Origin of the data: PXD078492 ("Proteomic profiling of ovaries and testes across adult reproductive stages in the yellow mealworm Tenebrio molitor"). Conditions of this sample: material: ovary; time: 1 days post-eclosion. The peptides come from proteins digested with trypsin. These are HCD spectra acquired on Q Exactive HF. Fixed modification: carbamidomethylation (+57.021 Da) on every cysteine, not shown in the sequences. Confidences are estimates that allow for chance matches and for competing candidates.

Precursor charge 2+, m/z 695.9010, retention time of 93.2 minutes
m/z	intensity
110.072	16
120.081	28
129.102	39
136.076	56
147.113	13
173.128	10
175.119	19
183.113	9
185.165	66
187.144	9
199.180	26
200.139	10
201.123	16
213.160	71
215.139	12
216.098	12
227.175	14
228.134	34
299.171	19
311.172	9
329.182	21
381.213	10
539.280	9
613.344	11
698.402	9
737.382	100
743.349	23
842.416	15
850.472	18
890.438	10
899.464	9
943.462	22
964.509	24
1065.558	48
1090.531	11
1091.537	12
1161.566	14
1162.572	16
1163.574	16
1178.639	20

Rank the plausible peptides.
VLITNLPTSASFK
How sure: confident
Not ruled out: nothing close

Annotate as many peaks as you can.
immonium F = 120.081; y1-H2O = 129.102; y1 = 147.113; a2 = 185.165; int. IT-CO = 187.144; int. LI-CO = 199.180; int. NL-CO = 200.139; b2 = 213.160; int. IT = 215.139; int. TN = 216.098; int. LI = 227.175; int. NL = 228.134; int. ITN-H2O = 311.172; int. ITN = 329.182; y3 = 381.213; y5 = 539.280; y7 = 737.382; y8 = 850.472; y9 = 964.509; y10 = 1065.558; y11 = 1178.639

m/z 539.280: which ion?
That's y5 at m/z 539.280, in other words the last 5 residues (SASFK), charge 1+.

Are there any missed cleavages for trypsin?
The peptide contains none.

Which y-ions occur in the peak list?
y1, y3, y5, y7, y8, y9, y10 and y11.